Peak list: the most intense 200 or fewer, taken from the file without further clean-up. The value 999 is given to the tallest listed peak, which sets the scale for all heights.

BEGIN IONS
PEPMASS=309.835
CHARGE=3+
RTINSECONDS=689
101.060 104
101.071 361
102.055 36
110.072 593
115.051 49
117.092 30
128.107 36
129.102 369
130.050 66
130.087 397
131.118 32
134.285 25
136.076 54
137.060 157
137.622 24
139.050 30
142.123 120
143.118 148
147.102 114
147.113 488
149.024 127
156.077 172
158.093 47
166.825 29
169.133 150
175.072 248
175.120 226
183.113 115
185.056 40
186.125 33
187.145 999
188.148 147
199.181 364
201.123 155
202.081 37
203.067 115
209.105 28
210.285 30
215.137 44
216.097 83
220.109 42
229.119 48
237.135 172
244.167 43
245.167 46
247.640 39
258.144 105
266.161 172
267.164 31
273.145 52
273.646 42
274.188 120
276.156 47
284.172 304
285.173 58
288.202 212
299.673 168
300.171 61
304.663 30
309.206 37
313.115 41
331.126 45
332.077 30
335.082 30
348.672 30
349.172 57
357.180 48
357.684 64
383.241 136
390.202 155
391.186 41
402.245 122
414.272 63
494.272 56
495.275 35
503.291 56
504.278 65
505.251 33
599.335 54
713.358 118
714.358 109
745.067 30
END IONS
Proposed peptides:
#1 TLDSQVHK - secure
Modified residues: none | Molecular formula: C39H66N12O14 | Monoisotopic mass: 926.4821 Da | Intensity explained: 50% | Bond coverage: 5 of 7 | Precursor neutral mass: 926.483 Da
Fragment assignments: 101.071: Q immonium, 110.072: H immonium, 129.102: y1-H2O, 130.087: y1-NH3, 147.113: y1, 187.145: a2, 188.148: a2 13C, 215.137: b2, 247.640: y4-NH3²⁺, 266.161: y2-H2O, 267.164: y2-H2O 13C, 284.172: y2, 285.173: y2 13C, 299.673: y5²⁺, 300.171: y5²⁺ 13C, 313.115: internal DSQ-H2O, 331.126: internal DSQ, 348.672: y6-NH3²⁺, 357.180: y6²⁺, 383.241: y3, 494.272: y4-NH3, 495.275: y4-NH3 13C, 713.358: y6, 714.358: y6 13C

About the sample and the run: Organism: Oryza sativa. Experimental condition: material: etiolated seedlings; treatment: ethylene; dose: 10 μL/L; time: 8 h ethylene, 2-day-old seedlings; extract: GFP-Trap immunoprecipitation. The proteins were cleaved with trypsin. The spectra were recorded on Q Exactive.